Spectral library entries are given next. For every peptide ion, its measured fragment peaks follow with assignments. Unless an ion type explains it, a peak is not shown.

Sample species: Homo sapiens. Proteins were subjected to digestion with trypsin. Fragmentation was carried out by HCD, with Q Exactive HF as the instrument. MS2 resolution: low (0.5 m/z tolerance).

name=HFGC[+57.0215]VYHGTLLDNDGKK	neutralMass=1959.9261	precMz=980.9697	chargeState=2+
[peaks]
129.11;66 y1-H2O,
147.15;16 y1,
257.18;81 a2,
285.14;100 b2,
324.26;24 b3-H2O,
332.32;50 y3,
342.22;17 b3,
474.21;16 a4,
502.23;33 b4,
561.38;30 y5,
601.39;23 b5,
659.40;13 y6-NH3,
676.34;17 y6,
736.36;29 a6,
764.36;37 b6,
765.28;13 b6 iso1,
789.46;15 y7,
873.34;32 a7,
901.35;16 b7,
902.50;27 y8,
1060.55;47 y10,
1061.53;22 y10 iso1,
1197.57;32 y11,
1198.61;13 y11 iso1
Match confidence: 0.99